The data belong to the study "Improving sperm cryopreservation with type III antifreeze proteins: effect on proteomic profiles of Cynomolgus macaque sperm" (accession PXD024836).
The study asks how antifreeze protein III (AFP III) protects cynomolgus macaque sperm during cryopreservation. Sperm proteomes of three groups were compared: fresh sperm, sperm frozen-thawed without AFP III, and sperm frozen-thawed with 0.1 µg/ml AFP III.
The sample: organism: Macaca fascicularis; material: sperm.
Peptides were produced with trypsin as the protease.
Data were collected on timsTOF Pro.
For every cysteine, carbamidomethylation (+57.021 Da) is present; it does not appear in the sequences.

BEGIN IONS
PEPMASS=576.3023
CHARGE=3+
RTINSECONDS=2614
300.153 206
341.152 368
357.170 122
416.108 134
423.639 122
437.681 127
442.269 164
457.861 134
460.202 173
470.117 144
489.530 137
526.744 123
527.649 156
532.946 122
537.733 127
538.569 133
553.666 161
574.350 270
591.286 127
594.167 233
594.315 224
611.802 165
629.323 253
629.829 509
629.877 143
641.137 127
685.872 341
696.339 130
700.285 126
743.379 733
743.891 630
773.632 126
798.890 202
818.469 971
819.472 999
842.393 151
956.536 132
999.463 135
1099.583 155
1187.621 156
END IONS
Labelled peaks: 300.153 int(DIA), 357.170 b(3), 574.350 y(5), 611.802 b(12)-H2O++, 629.323 y(12)++, 685.872 y(13)++, 743.379 y(14)++, 798.890 y(15)-NH3++, 818.469 y(7), 819.472 y(7) iso1, 1099.583 y(10)
Call: LQDIASGSHPFSQVLK
Chance of being right: 0.90
Runners-up: none
Modifications: none
Error: -11.5 ppm
Share of listed intensity explained: 46%
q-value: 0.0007
Order not fixed by the main ion series: L1-Q2, A5-S6, G7-H9, P10-F11, S12-K16